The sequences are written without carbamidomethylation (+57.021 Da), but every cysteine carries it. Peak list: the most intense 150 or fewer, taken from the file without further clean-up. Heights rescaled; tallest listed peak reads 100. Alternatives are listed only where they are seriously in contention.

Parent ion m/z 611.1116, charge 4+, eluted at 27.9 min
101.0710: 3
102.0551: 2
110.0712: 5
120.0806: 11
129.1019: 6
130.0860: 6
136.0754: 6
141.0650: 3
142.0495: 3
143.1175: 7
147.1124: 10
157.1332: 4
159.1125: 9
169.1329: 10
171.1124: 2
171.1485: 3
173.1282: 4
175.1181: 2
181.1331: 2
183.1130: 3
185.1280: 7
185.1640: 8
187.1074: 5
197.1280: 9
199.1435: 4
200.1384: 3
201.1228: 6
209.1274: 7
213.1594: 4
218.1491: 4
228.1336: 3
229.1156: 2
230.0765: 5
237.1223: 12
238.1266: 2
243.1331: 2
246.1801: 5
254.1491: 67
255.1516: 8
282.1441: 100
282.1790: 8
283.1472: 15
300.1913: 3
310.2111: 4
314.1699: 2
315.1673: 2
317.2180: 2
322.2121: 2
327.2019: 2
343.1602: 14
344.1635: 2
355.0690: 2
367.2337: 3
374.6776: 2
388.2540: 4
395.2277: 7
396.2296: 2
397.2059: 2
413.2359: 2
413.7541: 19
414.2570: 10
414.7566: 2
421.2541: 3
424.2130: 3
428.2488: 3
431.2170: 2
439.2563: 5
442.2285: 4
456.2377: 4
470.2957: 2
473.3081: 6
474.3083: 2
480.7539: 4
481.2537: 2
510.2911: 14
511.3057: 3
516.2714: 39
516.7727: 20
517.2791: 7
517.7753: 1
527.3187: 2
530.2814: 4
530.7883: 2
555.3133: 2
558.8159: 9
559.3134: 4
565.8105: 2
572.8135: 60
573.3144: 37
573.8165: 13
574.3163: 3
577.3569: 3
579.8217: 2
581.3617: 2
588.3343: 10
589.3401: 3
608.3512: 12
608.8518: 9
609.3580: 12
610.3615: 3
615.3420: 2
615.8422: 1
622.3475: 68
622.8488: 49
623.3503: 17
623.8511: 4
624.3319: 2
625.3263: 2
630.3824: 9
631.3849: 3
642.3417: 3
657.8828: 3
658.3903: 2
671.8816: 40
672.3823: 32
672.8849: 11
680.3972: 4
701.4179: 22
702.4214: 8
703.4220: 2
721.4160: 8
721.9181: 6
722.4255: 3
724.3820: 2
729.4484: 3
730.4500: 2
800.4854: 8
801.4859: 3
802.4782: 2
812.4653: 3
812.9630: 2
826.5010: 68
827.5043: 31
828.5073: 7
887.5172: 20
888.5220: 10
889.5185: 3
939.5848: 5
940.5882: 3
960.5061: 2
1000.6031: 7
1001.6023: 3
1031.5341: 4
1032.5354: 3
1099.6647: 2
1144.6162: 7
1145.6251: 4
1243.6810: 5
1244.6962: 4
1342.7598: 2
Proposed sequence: IAVHRPQGGDLVVVLSVIDNLVK (confidence 99%)
Intensity explained: 49% | Bond coverage: 15 of 22 | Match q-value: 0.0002 | Residues the ladder does not order: I1-A2, V3-H4, P6-D10, N20-L21
Peak identities: 147.1124 [y1]; 246.1801 [y2]; 473.3081 [y4]; 588.3343 [y5]; 701.4179 [y6]; 800.4854 [y7]; 887.5172 [y8]; 1000.6031 [y9]; 1099.6647 [y10]; 185.1280 [b2]; 421.2541 [b4]; 577.3569 [b5]; 1031.5341 [b10]; 516.2714 [b10^2+]; 1144.6162 [b11]; 572.8135 [b11^2+]; 1243.6810 [b12]; 622.3475 [b12^2+]; 1342.7598 [b13]; 671.8816 [b13^2+]; 721.4160 [b14^2+]; 129.1019 [y1-18]; 130.0860 [y1-17]; 812.4653 [b16-18^2+]; 157.1332 [a2]; 230.0765 [int. GGD]; 282.1790 [int. VLS-18]; 300.1913 [int. VLS]; 327.2019 [int. NLV]; 343.1602 [int. IDN]; 442.2285 [int. VIDN]; 101.0710 [immonium Q]; 110.0712 [immonium H]; 344.1635 [int. IDN 13C]; 474.3083 [y4 13C]; 516.7727 [b10^2+ 13C]; 517.2791 [b10^2+ 13C2]; 573.3144 [b11^2+ 13C]; 573.8165 [b11^2+ 13C2]; 574.3163 [b11^2+ 13C3]; 589.3401 [y5 13C]; 622.8488 [b12^2+ 13C]; 623.3503 [b12^2+ 13C2]; 623.8511 [b12^2+ 13C3]; 672.3823 [b13^2+ 13C]; 672.8849 [b13^2+ 13C2]; 702.4214 [y6 13C]; 703.4220 [y6 13C2]; 721.9181 [b14^2+ 13C]; 722.4255 [b14^2+ 13C2]; 801.4859 [y7 13C]; 812.9630 [b16-18^2+ 13C]; 888.5220 [y8 13C]; 889.5185 [y8 13C2]; 1001.6023 [y9 13C]; 1032.5354 [b10 13C]; 1145.6251 [b11 13C]

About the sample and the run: The protein sample was treated with trypsin for digestion. The fragmentation method was HCD, and the measurements were made on Q Exactive HF.